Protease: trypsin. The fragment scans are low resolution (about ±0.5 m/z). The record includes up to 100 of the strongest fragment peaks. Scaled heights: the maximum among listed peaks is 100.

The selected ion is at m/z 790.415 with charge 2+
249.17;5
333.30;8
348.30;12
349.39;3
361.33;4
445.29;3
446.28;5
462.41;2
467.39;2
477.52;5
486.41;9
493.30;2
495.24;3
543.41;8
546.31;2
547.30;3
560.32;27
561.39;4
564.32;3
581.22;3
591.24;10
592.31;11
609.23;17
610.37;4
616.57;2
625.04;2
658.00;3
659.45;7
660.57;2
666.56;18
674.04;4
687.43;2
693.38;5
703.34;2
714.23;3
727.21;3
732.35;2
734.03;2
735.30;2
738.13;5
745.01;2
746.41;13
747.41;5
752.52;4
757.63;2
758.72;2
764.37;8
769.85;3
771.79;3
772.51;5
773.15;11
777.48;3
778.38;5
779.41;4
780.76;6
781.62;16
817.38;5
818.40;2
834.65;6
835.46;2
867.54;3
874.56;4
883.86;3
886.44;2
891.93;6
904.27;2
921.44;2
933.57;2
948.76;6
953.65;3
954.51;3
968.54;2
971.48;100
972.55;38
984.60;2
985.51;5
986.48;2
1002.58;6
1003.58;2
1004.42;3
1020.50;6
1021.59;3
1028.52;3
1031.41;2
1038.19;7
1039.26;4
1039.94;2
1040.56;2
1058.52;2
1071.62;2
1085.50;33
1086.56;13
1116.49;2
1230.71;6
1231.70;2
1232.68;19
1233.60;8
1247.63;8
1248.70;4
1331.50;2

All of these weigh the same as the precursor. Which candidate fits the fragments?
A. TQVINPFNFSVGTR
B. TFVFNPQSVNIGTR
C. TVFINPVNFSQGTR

(B)
A count of matched b and y ions gives 4 for A, 22 for B and 7 for C.

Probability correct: 99%
Matched peaks: {"333.30": "y3+", "446.28": "y4+", "560.32": "y5+", "659.45": "y6+", "746.41": "y7+", "874.56": "y8+", "971.48": "y9+", "486.41": "y9++", "1085.50": "y10+", "1232.68": "y11+", "666.56": "y12++", "249.17": "b2+", "348.30": "b3+", "495.24": "b4+", "609.23": "b5+", "921.44": "b8+", "1020.50": "b9+", "1247.63": "b11+", "954.51": "y9-NH3+", "591.24": "b5-H2O+", "592.31": "b5-NH3+", "817.38": "b7-NH3+", "1002.58": "b9-H2O+", "1116.49": "b10-H2O+", "1230.71": "b11-NH3+", "581.22": "a5+", "781.62": "parent-H2O++", "561.39": "y5+ 13C", "610.37": "b5+ 13C", "660.57": "y6+ 13C", "747.41": "y7+ 13C", "818.40": "b7-NH3+ 13C", "972.55": "y9+ 13C", "1021.59": "b9+ 13C", "1086.56": "y10+ 13C", "1231.70": "b11-NH3+ 13C", "1233.60": "y11+ 13C", "1248.70": "b11+ 13C"}